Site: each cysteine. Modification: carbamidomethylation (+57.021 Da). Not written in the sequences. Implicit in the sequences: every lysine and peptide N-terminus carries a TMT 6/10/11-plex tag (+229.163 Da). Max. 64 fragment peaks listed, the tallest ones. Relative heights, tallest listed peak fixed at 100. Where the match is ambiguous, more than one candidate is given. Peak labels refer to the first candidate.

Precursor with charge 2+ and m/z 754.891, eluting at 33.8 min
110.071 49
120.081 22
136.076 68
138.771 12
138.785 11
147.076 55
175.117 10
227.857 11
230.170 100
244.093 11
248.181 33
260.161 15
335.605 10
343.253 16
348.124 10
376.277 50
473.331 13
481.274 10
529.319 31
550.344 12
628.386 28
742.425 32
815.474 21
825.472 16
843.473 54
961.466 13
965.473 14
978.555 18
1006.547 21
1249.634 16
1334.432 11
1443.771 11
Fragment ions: 136.076 Imm-Y, 147.076 y1, 230.170 intact tag, 244.093 AGD internal, 260.161 y2, 343.253 b1, 529.319 b3, 628.386 b4, 742.425 b5, 825.472 b6-H2O, 843.473 b6, 1006.547 b7, 1249.634 b10
Peptide call: LGEVNTYAGDLQ
Est. probability: 99%
Mods: only the fixed ones
Bond coverage: 8 of 11
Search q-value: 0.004
Protein match: Apolipoprotein A-IV (APOA4, P06727)
Neutral mass: 1507.767 Da
Order not shown by the fragments: G2-E3, A8-D10

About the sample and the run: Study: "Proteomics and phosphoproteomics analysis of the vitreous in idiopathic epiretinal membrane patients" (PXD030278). The sample is from Homo sapiens. Sample conditions: material: vitreous humor. The protease used was trypsin. Note that the data were acquired on Orbitrap Exploris 480 with HCD fragmentation.